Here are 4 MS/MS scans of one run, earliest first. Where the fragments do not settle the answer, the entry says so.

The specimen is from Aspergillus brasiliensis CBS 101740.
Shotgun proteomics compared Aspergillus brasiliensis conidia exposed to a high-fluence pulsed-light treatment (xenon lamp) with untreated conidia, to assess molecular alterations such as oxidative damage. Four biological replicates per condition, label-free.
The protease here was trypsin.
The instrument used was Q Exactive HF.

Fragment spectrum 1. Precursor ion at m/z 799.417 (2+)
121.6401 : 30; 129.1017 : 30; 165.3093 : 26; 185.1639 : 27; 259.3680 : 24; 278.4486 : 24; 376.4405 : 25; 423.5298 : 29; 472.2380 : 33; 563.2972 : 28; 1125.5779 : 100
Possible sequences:
  KDEVPMQVHLASSR via the M+1 peak | tentative
Marked peaks: b4 at 472.2380, y10^2 at 563.2972, y10 at 1125.5779

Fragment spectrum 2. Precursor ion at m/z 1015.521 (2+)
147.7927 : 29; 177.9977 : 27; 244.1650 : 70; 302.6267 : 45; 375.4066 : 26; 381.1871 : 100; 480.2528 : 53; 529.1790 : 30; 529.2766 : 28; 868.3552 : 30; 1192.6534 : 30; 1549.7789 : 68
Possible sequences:
  SVHGVPGDYNLAALDYLPK via the M+1 peak | tentative
Marked peaks: y2 at 244.1650, b4 at 381.1871, b5 at 480.2528, y14 at 1549.7789

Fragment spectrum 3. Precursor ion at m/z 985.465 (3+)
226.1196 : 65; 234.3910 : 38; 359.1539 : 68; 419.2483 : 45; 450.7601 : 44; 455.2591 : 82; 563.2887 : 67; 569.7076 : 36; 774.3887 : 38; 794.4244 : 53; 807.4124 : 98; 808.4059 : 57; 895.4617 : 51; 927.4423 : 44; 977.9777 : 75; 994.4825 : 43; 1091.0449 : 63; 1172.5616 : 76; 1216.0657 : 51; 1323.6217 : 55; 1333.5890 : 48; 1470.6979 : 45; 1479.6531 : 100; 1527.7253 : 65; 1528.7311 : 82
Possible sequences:
  DKDYSYNLANQLGFGDNKDFVELMR via the M+2 peak | fairly confident
Formula: C130H194N34O43S; Calculated monoisotopic mass: 2951.3760 Da
Marked peaks: b2-18 at 226.1196, b3 at 359.1539, y3 at 419.2483, y6 at 794.4244, y19^2 at 1091.0449, y20^2 at 1172.5616, y21^2 at 1216.0657, y11 at 1323.6217, y12 at 1470.6979, y13 at 1527.7253, y13 13C at 1528.7311

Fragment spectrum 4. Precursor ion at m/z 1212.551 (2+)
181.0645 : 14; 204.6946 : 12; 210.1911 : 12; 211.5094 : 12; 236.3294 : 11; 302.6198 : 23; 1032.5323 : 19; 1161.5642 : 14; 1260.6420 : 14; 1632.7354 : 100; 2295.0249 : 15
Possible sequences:
  TWEMELPC[+57.0215]DVEGWIEIVC[+57.0215]R via the M+2 peak | tentative
Marked peaks: y8 at 1032.5323, y9 at 1161.5642, y10 at 1260.6420, y13 at 1632.7354